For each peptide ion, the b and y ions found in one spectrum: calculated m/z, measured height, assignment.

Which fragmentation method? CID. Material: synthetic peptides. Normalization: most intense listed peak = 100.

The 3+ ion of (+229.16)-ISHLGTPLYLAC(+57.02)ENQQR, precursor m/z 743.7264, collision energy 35
606.353/100 [b9^2]
905.389/96 [y7]
834.352/87 [y6]
698.414/80 [b11^2]
838.498/50 [b6]
1018.473/50 [y8]
696.340/46 [y11^2]
1028.030/31 [b16^2]
674.322/28 [y5]
964.001/28 [b15^2]
567.345/26 [b3]
1181.537/26 [y9]
900.446/19 [y15^2]
842.950/17 [b13^2]
778.429/15 [b12^2]
680.429/13 [b4]
1391.674/13 [y11]
831.917/11 [y14^2]
303.178/7 [y2]
899.972/7 [b14^2]
343.254/6 [b1]
369.229/6 [b5^2]
1048.635/6 [b8]
431.236/4 [y3]
509.740/4 [y8^2]
943.963/4 [y16^2]
1211.699/4 [b9]
1294.621/4 [y10]
1324.783/2 [b10]
1395.820/2 [b11]

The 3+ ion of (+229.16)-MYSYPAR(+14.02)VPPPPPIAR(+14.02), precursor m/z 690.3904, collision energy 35
957.588/100 [y9]
858.520/80 [y8]
606.326/53 [b8^2]
556.792/52 [b7^2]
854.980/39 [y15^2]
774.369/33 [b4]
905.500/26 [b14^2]
664.414/22 [y6]
941.018/17 [b15^2]
942.459/16 [b6]
648.401/15 [y12^2]
654.852/15 [b9^2]
761.467/15 [y7]
429.763/14 [y8^2]
751.905/14 [b11^2]
332.711/13 [y6^2]
773.449/12 [y14^2]
703.379/11 [b10^2]
567.361/10 [y5]
361.211/9 [b1]
381.237/9 [y7^2]
470.309/9 [y4]
611.306/9 [b3]
524.274/6 [b2]
800.431/6 [b12^2]
1211.644/6 [b8]
284.184/5 [y5^2]
599.875/5 [y11^2]
729.933/5 [y13^2]
848.958/4 [b13^2]
871.422/4 [b5]
564.356/3 [y10^2]
373.256/2 [y3]
260.172/1 [y2]

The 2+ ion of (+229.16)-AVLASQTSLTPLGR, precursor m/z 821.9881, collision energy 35
1130.616/100 [y11]
1059.579/88 [y10]
1243.700/87 [y12]
400.276/86 [b2]
513.360/85 [b3]
799.488/75 [b6]
584.397/67 [b4]
1201.699/61 [b10]
301.207/55 [b1]
1342.769/49 [y13]
442.277/48 [y4]
844.489/36 [y8]
743.441/31 [y7]
671.429/25 [b5]
372.224/24 [y7^2]
543.325/24 [y5]
900.535/24 [b7]
972.547/24 [y9]
1100.651/20 [b9]
987.567/19 [b8]
656.409/12 [y6]
1468.857/7 [b13]
1298.752/3 [b11]
1411.836/3 [b12]
486.777/2 [y9^2]
345.224/1 [y3]